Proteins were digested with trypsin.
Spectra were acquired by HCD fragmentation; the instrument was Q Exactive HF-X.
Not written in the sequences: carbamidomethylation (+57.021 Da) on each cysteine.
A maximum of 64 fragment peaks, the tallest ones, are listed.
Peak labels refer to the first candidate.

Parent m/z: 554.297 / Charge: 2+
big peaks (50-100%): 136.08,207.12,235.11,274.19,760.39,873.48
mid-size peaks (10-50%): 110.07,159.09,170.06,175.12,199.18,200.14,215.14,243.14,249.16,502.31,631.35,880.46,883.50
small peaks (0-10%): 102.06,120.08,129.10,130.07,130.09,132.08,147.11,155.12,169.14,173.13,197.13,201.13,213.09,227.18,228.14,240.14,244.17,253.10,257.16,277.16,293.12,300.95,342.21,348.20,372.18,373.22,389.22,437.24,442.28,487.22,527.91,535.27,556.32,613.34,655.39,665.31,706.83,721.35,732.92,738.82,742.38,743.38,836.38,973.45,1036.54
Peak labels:
mz,ion
175.12,y1 +R
274.19,y2 +V
389.22,y3 +D
502.31,y4 +I
631.35,y5 +E
760.39,y6 +E
873.48,y7 +L
437.24,y7++
1036.54,y8 +Y
235.11,b2 +AY
348.20,b3 +L
257.16,y2-NH3
613.34,y5-H2O
742.38,y6-H2O
372.18,y6-NH3++
207.12,a2
215.14,LE-CO internal
243.14,LE internal
249.16,YL-CO internal
277.16,YL internal
102.06,imm. E
136.08,imm. Y
Sequence: AYLEEIDVR
Conf.: 99%
Elemental formula: C49H78N12O17 | Theoretical neutral mass: 1106.5608 Da | Explained intensity: 72% | Order not shown by the fragments: none
Probable second peptide in the scan: WM[Oxidation]ENIHDWCISR [z=3] - y4 535.27, y5 721.35, y6 836.38, y7 973.45